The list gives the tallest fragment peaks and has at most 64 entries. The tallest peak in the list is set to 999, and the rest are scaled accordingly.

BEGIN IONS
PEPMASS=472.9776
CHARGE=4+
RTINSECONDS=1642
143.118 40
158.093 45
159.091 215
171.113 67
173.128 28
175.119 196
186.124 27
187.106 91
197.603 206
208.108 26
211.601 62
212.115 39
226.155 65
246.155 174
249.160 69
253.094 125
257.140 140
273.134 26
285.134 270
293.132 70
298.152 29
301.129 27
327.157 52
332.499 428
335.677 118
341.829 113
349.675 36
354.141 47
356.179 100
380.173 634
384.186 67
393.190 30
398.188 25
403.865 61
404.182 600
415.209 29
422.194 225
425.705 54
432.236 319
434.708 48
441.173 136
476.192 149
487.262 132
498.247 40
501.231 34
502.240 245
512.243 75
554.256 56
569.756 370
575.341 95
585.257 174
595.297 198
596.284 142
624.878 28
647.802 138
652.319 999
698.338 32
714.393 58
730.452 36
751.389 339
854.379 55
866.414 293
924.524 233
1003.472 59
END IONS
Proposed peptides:
  HFHYISTHDVGYWAR (prob. 0.99)
PTMs: none
Formula: C89H117N25O22
Calculated mass: 1887.8805 Da
Precursor mass error: +0.4 ppm
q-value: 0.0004
Observed mass: 1887.881 Da
Stretches of unproven order: H1-F2
Marked peaks: 652.319 y5 | 380.173 b9+++ | 404.182 b3-H2O | 569.756 b9++ | 751.389 y6 | 432.236 y3 | 866.414 y7 | 285.134 b2 | 502.240 y8++ | 422.194 b3 | 159.091 immonium W | 595.297 y4 | 175.119 y1 | 246.155 y2 | 585.257 b4 | 596.284 y10++ | 257.140 a2 | 647.802 b11++ | 441.173 internal-STHD | 253.094 internal-HD | 341.829 b8+++ | 512.243 b8++ | 293.132 b4++ | 384.186 b6-H2O++ | 211.601 b3++ | 1003.472 y8 | 434.708 b7-H2O++ | 354.141 internal-THD | 158.093 y1-NH3 | 349.675 b5++ | 698.338 b5 | 393.190 b6++ | 415.209 y3-NH3 | 298.152 y4++ | 301.129 internal-HY | 273.134 internal-HY-CO | 208.108 y3-NH3++

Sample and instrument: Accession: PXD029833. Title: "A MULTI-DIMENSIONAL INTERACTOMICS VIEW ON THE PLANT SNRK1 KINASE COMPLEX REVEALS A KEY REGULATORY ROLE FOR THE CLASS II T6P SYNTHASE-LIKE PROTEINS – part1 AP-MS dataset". Source species: Arabidopsis thaliana. The digestion used trypsin.